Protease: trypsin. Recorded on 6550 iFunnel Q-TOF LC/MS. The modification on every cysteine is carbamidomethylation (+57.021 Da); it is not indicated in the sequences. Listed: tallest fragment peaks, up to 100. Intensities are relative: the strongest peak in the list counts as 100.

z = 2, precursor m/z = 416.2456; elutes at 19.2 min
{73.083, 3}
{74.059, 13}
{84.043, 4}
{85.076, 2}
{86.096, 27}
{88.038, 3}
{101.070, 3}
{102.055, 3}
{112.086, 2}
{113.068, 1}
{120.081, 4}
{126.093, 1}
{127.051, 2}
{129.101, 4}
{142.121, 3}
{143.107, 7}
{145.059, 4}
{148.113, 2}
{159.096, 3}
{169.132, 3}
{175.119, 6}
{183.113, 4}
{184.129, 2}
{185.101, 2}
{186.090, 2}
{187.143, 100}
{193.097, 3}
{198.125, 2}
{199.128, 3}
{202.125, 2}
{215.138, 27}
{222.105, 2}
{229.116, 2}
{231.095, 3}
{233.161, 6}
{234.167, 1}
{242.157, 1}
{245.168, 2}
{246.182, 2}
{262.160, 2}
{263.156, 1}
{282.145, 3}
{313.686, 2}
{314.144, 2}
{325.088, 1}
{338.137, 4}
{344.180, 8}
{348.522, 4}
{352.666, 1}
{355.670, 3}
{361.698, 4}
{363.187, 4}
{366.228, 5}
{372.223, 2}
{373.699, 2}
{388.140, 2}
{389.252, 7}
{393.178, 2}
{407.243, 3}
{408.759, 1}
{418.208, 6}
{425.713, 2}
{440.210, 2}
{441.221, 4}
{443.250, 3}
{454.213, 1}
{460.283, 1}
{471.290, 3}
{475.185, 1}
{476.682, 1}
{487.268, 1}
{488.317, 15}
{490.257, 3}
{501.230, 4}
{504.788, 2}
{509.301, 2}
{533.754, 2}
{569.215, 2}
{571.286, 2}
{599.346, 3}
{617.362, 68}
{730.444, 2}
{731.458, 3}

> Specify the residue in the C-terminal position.
Residue: arginine (R).

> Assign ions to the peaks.
175.119 -> y1 +R | 389.252 -> y3 +TL | 488.317 -> y4 +V | 617.362 -> y5 +E | 730.444 -> y6 +L | 215.138 -> b2 +TL | 344.180 -> b3 +E | 443.250 -> b4 +V | 372.223 -> y3-NH3 | 471.290 -> y4-NH3 | 599.346 -> y5-H2O | 74.059 -> a1 | 187.143 -> a2 | 407.243 -> parent-H2O^2 | 229.116 -> internal-EV | 84.043 -> Imm-E-H2O | 86.096 -> Imm-L/I | 102.055 -> Imm-E | 112.086 -> Imm-R-NH3

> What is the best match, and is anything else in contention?
1. TLEVTLR | 99%

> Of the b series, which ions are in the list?
b2, b3 and b4.